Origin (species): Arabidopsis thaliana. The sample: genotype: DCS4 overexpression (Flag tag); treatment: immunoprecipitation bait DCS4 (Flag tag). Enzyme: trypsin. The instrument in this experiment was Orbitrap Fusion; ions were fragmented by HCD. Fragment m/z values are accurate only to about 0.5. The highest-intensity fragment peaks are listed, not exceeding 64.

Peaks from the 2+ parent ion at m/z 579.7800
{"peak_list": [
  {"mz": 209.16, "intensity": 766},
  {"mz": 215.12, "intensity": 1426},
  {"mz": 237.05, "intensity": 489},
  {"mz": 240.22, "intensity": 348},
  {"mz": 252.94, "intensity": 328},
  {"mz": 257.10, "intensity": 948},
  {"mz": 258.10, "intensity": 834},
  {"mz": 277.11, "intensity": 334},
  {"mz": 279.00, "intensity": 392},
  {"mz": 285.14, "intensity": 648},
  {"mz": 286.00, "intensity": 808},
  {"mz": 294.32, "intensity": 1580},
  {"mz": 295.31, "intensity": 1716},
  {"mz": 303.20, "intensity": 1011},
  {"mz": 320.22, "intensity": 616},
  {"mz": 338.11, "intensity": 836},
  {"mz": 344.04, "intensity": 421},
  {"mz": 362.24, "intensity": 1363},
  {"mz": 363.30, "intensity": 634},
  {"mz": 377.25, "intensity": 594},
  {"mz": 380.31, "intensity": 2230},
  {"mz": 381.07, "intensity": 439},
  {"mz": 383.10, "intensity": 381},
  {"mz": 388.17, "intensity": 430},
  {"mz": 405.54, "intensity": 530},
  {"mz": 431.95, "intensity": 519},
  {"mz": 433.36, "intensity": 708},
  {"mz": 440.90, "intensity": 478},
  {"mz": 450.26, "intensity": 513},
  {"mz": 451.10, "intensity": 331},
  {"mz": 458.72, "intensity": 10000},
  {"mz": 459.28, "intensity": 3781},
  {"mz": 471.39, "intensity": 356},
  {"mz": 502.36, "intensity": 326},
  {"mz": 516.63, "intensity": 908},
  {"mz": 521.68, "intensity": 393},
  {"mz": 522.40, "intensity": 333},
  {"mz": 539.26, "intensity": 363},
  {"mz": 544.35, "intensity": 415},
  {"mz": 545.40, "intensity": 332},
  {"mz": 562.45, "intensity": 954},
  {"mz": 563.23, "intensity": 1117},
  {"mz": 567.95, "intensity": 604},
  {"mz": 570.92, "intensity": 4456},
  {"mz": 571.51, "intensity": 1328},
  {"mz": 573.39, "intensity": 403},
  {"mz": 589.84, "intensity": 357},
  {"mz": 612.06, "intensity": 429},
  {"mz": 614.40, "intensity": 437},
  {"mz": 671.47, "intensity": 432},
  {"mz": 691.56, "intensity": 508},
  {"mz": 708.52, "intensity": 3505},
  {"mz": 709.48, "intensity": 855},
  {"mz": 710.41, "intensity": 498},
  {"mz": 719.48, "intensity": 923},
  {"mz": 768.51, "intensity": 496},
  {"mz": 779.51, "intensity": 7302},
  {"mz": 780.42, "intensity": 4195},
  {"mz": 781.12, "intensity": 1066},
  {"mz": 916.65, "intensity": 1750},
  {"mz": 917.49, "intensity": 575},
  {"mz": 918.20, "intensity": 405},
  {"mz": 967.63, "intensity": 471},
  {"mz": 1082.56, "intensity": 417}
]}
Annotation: 303.20 (y3); 708.52 (y6); 779.51 (y7); 916.65 (y8); 458.72 (y8^2+); 380.31 (b3); 362.24 (b3-H2O); 433.36 (b4-H2O); 215.12 (a2); 562.45 (b5-H2O or y5-NH3); 570.92 (parent-H2O^2+); 780.42 (y7 iso1); 917.49 (y8 iso1)
ID: EIHAEFEGAR (prob. 98%)
Molecular formula: C50H75N15O17; Mass error: -0.9 ppm; Cleavages seen: 4 of 9; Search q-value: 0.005